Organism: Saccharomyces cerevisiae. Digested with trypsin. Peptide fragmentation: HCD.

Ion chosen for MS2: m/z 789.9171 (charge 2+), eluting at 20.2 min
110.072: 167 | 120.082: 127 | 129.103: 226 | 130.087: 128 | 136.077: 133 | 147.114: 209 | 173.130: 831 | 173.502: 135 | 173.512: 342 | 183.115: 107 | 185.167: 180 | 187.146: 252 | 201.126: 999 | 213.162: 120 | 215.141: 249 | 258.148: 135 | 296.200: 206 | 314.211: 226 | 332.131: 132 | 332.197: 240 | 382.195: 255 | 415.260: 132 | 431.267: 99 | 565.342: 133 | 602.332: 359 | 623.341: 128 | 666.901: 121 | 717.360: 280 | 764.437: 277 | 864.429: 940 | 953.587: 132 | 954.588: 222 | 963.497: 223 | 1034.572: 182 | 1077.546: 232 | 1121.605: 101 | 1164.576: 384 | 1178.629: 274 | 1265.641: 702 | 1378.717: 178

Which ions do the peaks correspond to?
mz,ion
120.08,Imm-F
129.10,y1-H2O
130.09,y1-NH3
147.11,y1
173.13,a2
183.12,b2-H2O
187.15,internal LT-CO
201.13,b2
215.14,internal LT
296.20,b3-H2O
314.21,b3
332.20,y3
415.26,b4
431.27,y4
602.33,y6
717.36,y7
864.43,y8
963.50,y9
1077.55,y10
1164.58,y11
1378.72,y13

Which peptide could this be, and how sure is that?
SILTSNVFDGNVNAK
Confidence in the match: firm
Also possible: none

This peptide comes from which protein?
Clathrin heavy chain (CHC1, P22137), residues 126 to 140.